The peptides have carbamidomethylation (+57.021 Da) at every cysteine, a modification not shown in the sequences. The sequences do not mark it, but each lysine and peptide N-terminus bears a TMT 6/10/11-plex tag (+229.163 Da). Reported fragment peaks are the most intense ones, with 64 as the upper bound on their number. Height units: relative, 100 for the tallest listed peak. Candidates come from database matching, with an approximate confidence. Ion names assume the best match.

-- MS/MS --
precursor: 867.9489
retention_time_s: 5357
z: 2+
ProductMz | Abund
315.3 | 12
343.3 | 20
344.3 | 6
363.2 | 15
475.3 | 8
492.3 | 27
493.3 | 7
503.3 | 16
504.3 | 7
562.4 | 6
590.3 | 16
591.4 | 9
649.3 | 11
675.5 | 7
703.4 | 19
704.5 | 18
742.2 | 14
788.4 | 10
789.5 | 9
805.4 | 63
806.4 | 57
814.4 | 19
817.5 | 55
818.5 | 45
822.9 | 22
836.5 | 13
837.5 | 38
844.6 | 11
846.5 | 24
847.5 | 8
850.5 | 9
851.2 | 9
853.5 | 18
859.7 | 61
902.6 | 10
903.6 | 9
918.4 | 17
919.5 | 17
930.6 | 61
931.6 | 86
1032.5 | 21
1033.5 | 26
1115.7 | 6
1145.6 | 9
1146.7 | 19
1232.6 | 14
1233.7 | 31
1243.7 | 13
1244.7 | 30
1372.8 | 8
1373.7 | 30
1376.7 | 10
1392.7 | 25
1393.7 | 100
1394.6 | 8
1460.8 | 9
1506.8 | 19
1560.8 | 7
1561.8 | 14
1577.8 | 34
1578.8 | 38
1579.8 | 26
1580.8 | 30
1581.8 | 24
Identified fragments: y7 (805.4), b6 (930.6), b5 (817.5), y4 (492.3), y12 (1392.7), y9 (1032.5), b1 (343.3), b4 (703.4), y8 (918.4), b3 (590.3), b2 (503.3), y3 (363.2), y11 (1232.6), b9 (1243.7), a1 (315.3), y7-17 (788.4), a6 (902.6), y10 (1145.6), b10 (1372.8), y4+i (493.3), a4 (675.5), b2+i (504.3), b12 (1560.8), a3 (562.4)
Peptide matches:
  ICSLNLPSEESTR [99%]
Modifications: only the fixed ones
Calculated mass: 1733.8821 Da
Error: +0.7 ppm
Intensity explained: 32%
Species: Homo sapiens
Order not fixed by the main ion series: P7-E9, S11-T12

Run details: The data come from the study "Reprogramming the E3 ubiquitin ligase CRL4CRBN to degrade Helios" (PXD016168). Organism of origin: Homo sapiens. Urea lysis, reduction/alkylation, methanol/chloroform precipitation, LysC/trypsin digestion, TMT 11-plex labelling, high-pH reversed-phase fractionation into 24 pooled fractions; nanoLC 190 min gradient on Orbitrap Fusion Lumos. The enzyme used for digestion was trypsin. Measured on Orbitrap Fusion Lumos (CID). The fragment scans are low resolution (about ±0.5 m/z).